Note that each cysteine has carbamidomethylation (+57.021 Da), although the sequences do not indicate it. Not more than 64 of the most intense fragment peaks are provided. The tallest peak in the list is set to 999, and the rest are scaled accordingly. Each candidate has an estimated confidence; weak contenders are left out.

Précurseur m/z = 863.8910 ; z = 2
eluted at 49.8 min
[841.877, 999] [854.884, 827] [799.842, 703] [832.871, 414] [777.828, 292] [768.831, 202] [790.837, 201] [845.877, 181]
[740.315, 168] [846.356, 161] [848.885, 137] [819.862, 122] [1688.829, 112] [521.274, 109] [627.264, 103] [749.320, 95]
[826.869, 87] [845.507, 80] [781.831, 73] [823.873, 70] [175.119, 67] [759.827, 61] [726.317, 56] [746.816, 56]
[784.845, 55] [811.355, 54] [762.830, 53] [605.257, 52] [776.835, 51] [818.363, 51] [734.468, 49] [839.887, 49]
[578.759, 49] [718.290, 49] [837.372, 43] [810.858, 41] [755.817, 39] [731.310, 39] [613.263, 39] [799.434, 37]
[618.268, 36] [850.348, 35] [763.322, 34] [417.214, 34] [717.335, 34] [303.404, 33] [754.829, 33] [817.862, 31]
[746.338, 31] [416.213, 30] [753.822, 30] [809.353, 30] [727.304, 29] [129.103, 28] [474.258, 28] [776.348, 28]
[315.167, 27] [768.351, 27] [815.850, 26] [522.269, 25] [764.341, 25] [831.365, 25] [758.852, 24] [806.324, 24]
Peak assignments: nothing assigned
Leading candidate: no reliable match
Neutral mass: 1725.767 Da

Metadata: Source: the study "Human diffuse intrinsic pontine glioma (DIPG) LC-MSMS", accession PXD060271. Sample: Homo sapiens. Sample details: material: cells; extract: anti-Flag immunoprecipitation. Proteins were cut into peptides with trypsin. Instrument: Q Exactive HF; fragmentation: HCD.